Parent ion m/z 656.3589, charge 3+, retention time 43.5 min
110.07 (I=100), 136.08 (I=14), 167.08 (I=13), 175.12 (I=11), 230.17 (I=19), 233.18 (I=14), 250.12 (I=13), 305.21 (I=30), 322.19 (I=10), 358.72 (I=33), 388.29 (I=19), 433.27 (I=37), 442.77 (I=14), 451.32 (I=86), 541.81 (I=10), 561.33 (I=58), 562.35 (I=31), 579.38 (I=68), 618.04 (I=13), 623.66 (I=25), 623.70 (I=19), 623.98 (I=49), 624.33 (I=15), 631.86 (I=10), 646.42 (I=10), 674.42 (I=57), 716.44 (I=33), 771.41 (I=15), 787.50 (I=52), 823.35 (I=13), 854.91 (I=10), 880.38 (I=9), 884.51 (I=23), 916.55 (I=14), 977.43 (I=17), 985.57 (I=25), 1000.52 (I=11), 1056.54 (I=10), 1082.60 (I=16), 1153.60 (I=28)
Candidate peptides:
#1 [TMTpro]-QQLLES[Phospho]PAHQK[TMTpro] | 0.99
Modified residues: a TMTpro tag on the N-terminus, phosphorylation on S6 and a TMTpro tag on K11 | Formula: C71[13C]14H142N19[15N]4O27P | Calculated mass: 1966.0534 Da | Precursor error: +0.7 ppm | Share of listed intensity explained: 63% | Bonds covered: 9 of 10 | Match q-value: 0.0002 | Source protein: Calmodulin-regulated spectrin-associated protein 1 (CAMSAP1, Q5T5Y3) | Residues: 212-222 | Precursor neutral mass: 1966.055 Da
Ion assignments: H immonium 110.07, y1 451.32, y2 579.38, b2 561.33, b3 674.42, b4 787.50, b1 433.27, y3^2+ 358.72, y3 716.44, y2-NH3 562.35, intact tag 305.21, b6-H3PO4 985.57, prec-H3PO4^3+ 623.70, y5^2+ 442.77, b5 916.55, a3 646.42

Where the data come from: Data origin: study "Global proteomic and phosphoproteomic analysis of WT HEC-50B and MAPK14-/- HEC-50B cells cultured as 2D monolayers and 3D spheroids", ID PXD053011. The origin of the sample is Homo sapiens. The sample: strain: HEC-50B; material: cells; time: 12 days culture; extract: phosphopeptides (Fe-NTA enrichment); mixed conditions: wild type and MAPK14 knockout, 2D monolayer and 3D spheroid; fraction: 3. Proteolytic enzyme: trypsin. Acquisition: HCD on Orbitrap Exploris 480.